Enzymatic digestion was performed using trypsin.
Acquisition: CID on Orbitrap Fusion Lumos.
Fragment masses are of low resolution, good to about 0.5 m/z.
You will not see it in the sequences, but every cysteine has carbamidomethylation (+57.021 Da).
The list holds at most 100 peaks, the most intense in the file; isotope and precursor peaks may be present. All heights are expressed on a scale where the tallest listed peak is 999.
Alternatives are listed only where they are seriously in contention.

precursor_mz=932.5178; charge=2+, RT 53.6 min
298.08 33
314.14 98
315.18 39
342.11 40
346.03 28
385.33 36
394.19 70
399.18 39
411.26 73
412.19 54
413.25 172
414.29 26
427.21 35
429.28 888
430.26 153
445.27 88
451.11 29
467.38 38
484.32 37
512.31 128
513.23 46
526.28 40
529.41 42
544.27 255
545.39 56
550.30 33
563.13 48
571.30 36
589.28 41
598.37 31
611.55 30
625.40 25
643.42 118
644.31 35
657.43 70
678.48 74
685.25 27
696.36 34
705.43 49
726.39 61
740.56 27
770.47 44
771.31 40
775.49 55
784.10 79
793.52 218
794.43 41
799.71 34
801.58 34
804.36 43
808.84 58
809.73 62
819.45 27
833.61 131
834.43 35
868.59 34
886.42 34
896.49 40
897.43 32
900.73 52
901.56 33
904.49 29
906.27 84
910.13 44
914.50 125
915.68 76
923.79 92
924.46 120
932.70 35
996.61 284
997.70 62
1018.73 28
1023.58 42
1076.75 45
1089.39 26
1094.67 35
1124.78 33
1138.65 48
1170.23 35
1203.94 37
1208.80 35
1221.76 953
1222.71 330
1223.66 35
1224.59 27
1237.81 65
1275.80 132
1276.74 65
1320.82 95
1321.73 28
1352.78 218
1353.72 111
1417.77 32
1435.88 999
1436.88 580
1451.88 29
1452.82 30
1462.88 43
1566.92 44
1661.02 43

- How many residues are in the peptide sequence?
  The peptide has 17 residues.

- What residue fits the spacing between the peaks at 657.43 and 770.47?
  The gap is 113.04, which matches leucine or isoleucine (L/I), residue mass 113.08.

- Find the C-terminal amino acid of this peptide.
  That is lysine (K).

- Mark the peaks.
  429.28 (y4); 544.27 (y5 +D); 657.43 (y6 +L); 770.47 (y7 +I); 996.61 (y9 +PE); 1124.78 (y10 +K); 1221.76 (y11 +P); 1352.78 (y12 +M); 1451.88 (y13 +V); 1566.92 (y14 +D); 833.61 (y15^2 +V); 413.25 (b4); 512.31 (b5 +V); 643.42 (b6 +M); 740.56 (b7 +P); 868.59 (b8 +K); 1094.67 (b10 +PE); 1320.82 (b12 +IL); 1435.88 (b13 +D); 1661.02 (b15 +PQ); 314.14 (y3-H2O); 411.26 (y4-H2O); 526.28 (y5-H2O); 625.40 (b6-H2O); 1417.77 (b13-H2O); 385.33 (a4); 484.32 (a5); 923.79 (precursor-H2O^2); 924.46 (precursor-NH3^2); 414.29 (b4 iso1); 430.26 (y4 iso1); 513.23 (b5 iso1); 545.39 (y5 iso1); 644.31 (b6 iso1); 997.70 (y9 iso1); 1222.71 (y11 iso1); 1321.73 (b12 iso1); 1353.72 (y12 iso1); 1436.88 (b13 iso1); 1452.82 (y13 iso1)

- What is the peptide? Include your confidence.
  {"VVVDVMPKPEILDPQGK": "99%"}

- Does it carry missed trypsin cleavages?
  No missed cleavages.

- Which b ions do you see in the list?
  b4, b5, b6, b7, b8, b10, b12, b13 and b15.